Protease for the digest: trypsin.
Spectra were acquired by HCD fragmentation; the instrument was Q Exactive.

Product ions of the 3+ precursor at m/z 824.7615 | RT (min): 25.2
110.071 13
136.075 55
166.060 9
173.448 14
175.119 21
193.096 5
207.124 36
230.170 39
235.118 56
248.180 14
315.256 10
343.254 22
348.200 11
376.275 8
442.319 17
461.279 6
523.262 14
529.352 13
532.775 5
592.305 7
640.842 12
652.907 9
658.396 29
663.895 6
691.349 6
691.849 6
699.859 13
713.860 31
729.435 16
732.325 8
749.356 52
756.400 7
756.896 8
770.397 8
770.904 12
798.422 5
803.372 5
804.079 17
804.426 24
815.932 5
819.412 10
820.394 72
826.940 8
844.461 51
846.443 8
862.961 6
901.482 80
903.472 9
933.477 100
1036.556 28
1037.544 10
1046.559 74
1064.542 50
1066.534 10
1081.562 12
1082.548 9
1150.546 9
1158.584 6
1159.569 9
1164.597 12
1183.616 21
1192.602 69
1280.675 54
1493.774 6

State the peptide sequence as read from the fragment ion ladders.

Precursor neutral mass is 2471.263 Da (m/z 824.7615, charge state 3+).

y series read C-terminus first; origin at water plus a proton (19.018):
y1 175.119: +156.101 = R
y? 523.262: +348.143 = an unassigned stretch
y? 749.356: +226.094 = possibly E + P
y? 820.394: +71.038 = A
y? 933.477: +113.083 = L/I
y? 1046.559: +113.082 = L/I
y? 1183.616: +137.057 = H
y? 1280.675: +97.059 = P
Going from the last y ion to the whole peptide (MH+): 1191.59 = an unassigned stretch

With a proton (1.007) as the starting point, the b ladder from the N-terminus reads:
b1 343.254: +342.247 = L/I with the terminal +229.16
b2 442.319: +99.065 = V
b3 529.352: +87.033 = S
b4 658.396: +129.044 = E
b5 729.435: +71.039 = A
b6 844.461: +115.026 = D
b7 901.482: +57.021 = G
b8 1064.542: +163.060 = Y
b9 1192.602: +128.060 = Q

From these steps alone: [+229.1629]-LVSEADGYQPHLLA[226.094][348.143]R. I and L are not distinguished.

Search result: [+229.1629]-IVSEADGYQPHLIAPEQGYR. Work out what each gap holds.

- PE: calculated 226.095, observed 226.094
- QGY: calculated 348.143, observed 348.143
Total: 2471.265 Da calculated, 2471.263 Da from the precursor.

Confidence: 99%
Interpreted peaks:
| m/z | ion |
|---|---|
| 110.071 | imm(H) |
| 136.075 | imm(Y) |
| 175.119 | y1 |
| 207.124 | internal PH-CO |
| 230.170 | intact tag |
| 235.118 | internal PH |
| 315.256 | a1 |
| 343.254 | b1 |
| 348.200 | internal PHL |
| 442.319 | b2 |
| 523.262 | y4 |
| 529.352 | b3 |
| 640.842 | y11^2 |
| 658.396 | b4 |
| 713.860 | b11^2 |
| 729.435 | b5 |
| 732.325 | y6-NH3 |
| 749.356 | y6 |
| 770.397 | b12^2 |
| 770.904 | b12^2 13C |
| 803.372 | y7-NH3 |
| 820.394 | y7 |
| 826.940 | b13^2 |
| 844.461 | b6 |
| 901.482 | b7 |
| 933.477 | y8 |
| 1036.556 | a8 |
| 1046.559 | y9 |
| 1064.542 | b8 |
| 1183.616 | y10 |
| 1192.602 | b9 |
| 1280.675 | y11 |